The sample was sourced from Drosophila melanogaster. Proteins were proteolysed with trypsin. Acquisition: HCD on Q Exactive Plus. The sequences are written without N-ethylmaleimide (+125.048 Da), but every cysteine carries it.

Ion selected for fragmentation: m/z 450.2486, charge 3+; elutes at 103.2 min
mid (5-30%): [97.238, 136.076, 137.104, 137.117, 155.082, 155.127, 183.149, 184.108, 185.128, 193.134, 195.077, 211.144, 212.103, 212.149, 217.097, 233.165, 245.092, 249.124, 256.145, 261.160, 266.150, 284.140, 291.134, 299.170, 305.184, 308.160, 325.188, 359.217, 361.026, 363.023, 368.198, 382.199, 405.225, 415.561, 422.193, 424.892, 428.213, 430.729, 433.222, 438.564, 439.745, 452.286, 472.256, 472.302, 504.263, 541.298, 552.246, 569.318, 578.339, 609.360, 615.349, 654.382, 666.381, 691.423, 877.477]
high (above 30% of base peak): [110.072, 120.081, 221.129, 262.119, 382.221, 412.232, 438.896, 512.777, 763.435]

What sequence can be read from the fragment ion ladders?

The uncharged mass of the precursor at m/z 450.2486 (3+) is 1347.724 Da.

Stepping through the y ions from the C-terminus, beginning from water plus a proton (19.018):
y1 155.127: +136.109 = K(+8.01)
y2 212.149: +57.022 = G
y3 359.217: +147.068 = F
y4 472.302: +113.085 = L/I
y5 609.360: +137.058 = H
y6 666.381: +57.021 = G
y7 763.435: +97.054 = P
y8 877.477: +114.042 = N
From: last y ion; to: whole peptide (MH+); difference: 471.25 = an unresolved gap

b ions in order from the N-terminus, measured from a proton (1.007):
b2 212.103: +211.096 = a gap consistent with N + P
b3 325.188: +113.085 = L/I
b4 472.256: +147.068 = F

Together the steps give <gap 211.096>LFNPGHLFGK(+8.01), with each open stretch written as its mass. Any L could be I.

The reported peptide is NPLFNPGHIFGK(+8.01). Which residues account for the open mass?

- NP: calculated 211.096, observed 211.096
Total: 1347.718 Da calculated, 1347.724 Da from the precursor.

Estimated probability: 99%
Marked peaks:
155.127,y1
212.149,y2
359.217,y3
472.302,y4
609.360,y5
305.184,y5++
666.381,y6
763.435,y7
382.221,y7++
877.477,y8
512.777,y9++
569.318,y10++
412.232,y11+++
212.103,b2
325.188,b3
472.256,b4
137.117,y1-H2O
430.729,y8-NH3++
504.263,y9-NH3++
195.077,b2-NH3
308.160,b3-NH3
184.108,a2
155.082,internal PG
183.149,internal PL-CO
211.144,internal PL
233.165,internal LF-CO
261.160,internal LF
262.119,internal FN
405.225,internal PGHI
110.072,imm(H)
120.081,imm(F)